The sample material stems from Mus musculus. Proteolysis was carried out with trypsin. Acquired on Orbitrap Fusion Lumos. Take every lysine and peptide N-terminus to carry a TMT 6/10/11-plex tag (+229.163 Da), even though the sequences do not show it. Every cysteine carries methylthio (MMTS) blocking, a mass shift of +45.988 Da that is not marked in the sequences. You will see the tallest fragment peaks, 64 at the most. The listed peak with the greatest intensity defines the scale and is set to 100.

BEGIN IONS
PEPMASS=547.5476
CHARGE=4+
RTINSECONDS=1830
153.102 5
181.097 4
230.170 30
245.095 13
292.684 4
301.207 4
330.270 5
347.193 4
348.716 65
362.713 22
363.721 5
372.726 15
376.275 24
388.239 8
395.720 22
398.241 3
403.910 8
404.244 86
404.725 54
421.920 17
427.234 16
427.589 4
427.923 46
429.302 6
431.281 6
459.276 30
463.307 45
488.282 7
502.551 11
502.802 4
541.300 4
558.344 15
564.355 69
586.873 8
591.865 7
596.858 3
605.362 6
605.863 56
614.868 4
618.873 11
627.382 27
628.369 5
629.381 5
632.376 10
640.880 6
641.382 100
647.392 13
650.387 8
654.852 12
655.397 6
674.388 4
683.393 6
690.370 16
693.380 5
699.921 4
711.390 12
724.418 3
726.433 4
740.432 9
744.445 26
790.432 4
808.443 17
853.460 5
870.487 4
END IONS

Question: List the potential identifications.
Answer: ASAVS(+79.97)PEKAPM(+15.99)TSK (99%)

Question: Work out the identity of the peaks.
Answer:
230.170: intact tag
245.095: internal-PM(+15.99)
301.207: b(1)
347.193: y(4)-H2O 2+
372.726: y(5)-CH4SO 2+
376.275: y(1)
388.239: b(2)
395.720: y(5)-H2O 2+
404.725: y(5) 2+
429.302: internal-KA
431.281: a(3)
459.276: b(3)
463.307: y(2)
488.282: y(9) 3+
558.344: b(4)
564.355: y(3)
586.873: y(7)-CH4SO 2+
605.863: b(8)-H3PO4 2+
618.873: y(7) 2+
641.382: b(9)-H3PO4 2+
647.392: y(4)-CH4SO
654.852: b(8) 2+
655.397: internal-PEKA
674.388: y(8)-H2O 2+
683.393: y(8) 2+
690.370: b(9) 2+
693.380: y(4)-H2O
711.390: y(4)
724.418: b(6)-H3PO4
744.445: y(5)-CH4SO
790.432: y(5)-H2O
808.443: y(5)
853.460: b(7)-H3PO4

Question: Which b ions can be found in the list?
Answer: b1, b2, b3, b4, b8 and b9.

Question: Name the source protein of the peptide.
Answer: Treacle protein (Tcof1, O08784), residues 1212 to 1225.

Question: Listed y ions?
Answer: y1, y2, y3, y4, y5, y7, y8 and y9.